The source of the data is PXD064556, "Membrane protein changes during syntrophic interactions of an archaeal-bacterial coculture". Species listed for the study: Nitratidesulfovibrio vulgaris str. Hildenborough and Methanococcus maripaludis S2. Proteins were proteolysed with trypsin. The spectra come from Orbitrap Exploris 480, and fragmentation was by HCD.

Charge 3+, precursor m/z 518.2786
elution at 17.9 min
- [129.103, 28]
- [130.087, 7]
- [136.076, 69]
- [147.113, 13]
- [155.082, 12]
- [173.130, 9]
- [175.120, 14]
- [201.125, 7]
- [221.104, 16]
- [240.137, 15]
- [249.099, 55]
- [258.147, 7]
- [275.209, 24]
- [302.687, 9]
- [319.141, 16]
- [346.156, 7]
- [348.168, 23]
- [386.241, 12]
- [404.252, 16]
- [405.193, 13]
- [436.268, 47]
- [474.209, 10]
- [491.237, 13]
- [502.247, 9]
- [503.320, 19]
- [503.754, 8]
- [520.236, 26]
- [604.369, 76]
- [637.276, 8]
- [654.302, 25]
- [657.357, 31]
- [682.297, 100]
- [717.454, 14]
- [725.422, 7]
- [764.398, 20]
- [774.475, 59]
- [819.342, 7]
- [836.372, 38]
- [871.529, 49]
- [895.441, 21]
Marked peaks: b6 at 682.297; y5 at 604.369; imm. Y at 136.076; y7 at 774.475; b2 at 249.099; y8 at 871.529; y8++ at 436.268; b8 at 836.372; y1-H2O at 129.103; a6 at 654.302; y2 at 275.209; b3 at 348.168; y4 at 503.320; a2 at 221.104; y3 at 404.252; EK-H2O internal at 240.137; y6 at 717.454; b4 at 405.193; y1 at 147.113; PG internal at 155.082; y3-H2O at 386.241; y5++ at 302.687; TV-CO internal at 173.130; y1-NH3 at 130.087; EK internal at 258.147; b8-NH3 at 819.342; TV internal at 201.125
Best candidate: [Gln->pyro-Glu]-QHVGNYPGITVEKK
Probability: 0.99
Mass error: +6.1 ppm
Protein: Ferrous iron transport protein B (feoB, Q728N2)
Location: 29-42
Taxon: Nitratidesulfovibrio vulgaris
Observed mass: 1551.814 Da
Stretches of unproven order: Q1-H2, N5-Y6